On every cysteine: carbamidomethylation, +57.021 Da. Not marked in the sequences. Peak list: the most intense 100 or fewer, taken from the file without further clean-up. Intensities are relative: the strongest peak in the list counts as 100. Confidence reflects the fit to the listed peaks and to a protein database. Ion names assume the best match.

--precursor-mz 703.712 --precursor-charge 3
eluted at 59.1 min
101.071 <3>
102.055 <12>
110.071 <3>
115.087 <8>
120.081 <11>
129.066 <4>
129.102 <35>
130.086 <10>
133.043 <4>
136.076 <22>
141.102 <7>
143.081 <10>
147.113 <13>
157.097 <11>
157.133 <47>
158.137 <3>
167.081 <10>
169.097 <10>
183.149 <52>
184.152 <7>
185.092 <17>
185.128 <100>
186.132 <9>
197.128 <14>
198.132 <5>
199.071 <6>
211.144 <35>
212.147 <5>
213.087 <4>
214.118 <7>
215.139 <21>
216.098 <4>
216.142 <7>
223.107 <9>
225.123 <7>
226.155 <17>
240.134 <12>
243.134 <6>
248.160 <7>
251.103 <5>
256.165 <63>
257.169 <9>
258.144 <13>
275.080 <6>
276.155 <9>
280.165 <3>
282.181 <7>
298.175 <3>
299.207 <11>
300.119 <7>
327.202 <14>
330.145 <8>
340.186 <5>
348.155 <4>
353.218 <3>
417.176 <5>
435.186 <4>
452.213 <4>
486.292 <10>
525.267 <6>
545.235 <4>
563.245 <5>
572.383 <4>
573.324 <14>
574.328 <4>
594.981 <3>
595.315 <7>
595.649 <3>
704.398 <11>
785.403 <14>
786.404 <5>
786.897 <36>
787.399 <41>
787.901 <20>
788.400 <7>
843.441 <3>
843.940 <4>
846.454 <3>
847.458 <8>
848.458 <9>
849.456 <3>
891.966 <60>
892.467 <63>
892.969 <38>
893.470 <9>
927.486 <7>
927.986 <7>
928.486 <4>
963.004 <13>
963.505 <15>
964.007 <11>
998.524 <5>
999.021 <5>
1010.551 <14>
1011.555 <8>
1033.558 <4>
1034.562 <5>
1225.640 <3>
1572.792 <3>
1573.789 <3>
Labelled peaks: 147.11 (y1), 276.16 (y2), 486.29 (y4), 573.32 (y5), 785.40 (y7), 1010.55 (y9), 1225.64 (y11), 1572.79 (y14), 786.90 (y14++), 843.44 (y15++), 891.97 (y16++), 927.49 (y17++), 963.00 (y18++), 998.52 (y19++), 185.13 (b2), 256.17 (b3), 327.20 (b4), 129.10 (y1-H2O), 130.09 (y1-NH3), 258.14 (y2-H2O), 157.13 (a2), 299.21 (a4), 115.09 (int AA-CO), 141.10 (int AP-CO), 143.08 (int AA), 157.10 (int PS-CO), 167.08 (int PS-H2O), 169.10 (int AP), 183.15 (int PL-CO), 185.09 (int PS), 211.14 (int PL), 213.09 (int PD), 214.12 (int AAA), 215.14 (int IE-CO), 216.10 (int SQ), 223.11 (int SY-CO), 225.12 (int IE-H2O), 226.16 (int PK), 240.13 (int AAP), 243.13 (int IE), 251.10 (int SY), 280.17 (int LPS-H2O), 282.18 (int APL), 298.18 (int LPS), 300.12 (int PDS), 330.15 (int PSY-H2O), 340.19 (int PIE), 348.16 (int PSY), 353.22 (int AAPL), 435.19 (int PSYS), 525.27 (int PKPDS), 563.25 (int PSYSQ), 101.07 (immonium Q), 102.06 (immonium E), 136.08 (immonium Y), 158.14 (a2 isotope), 184.15 (int PL-CO isotope), 186.13 (b2 isotope), 212.15 (int PL isotope), 216.14 (int IE-CO isotope), 257.17 (b3 isotope), 574.33 (y5 isotope), 786.40 (y7 isotope), 787.40 (y14++ isotope), 787.90 (y14++ 2nd isotope), 788.40 (y14++ 3rd isotope), 843.94 (y15++ isotope), 892.47 (y16++ isotope), 892.97 (y16++ 2nd isotope), 893.47 (y16++ 3rd isotope), 927.99 (y17++ isotope), 928.49 (y17++ 2nd isotope), 963.51 (y18++ isotope), 964.01 (y18++ 2nd isotope), 999.02 (y19++ isotope), 1011.56 (y9 isotope), 1573.79 (y14 isotope)
Match: IAAAPLPSYSQPKPDSPIEK
How sure: confident, 99%
Theoretical neutral mass: 2108.1154 Da
Cleavages seen: 13 of 19
Order taken from the database: P7-Y9, S10-Q11, P12-K13, P14-D15, P17-I18

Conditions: Source organism: Brugia malayi. Experimental condition: material: microfilariae; time: microfilariae; treatment: PNGase F deglycosylation in 18O water; extract: total tryptic peptides (no enrichment). The peptides come from proteins digested with trypsin. The fragmentation method was HCD, and the measurements were made on Q Exactive.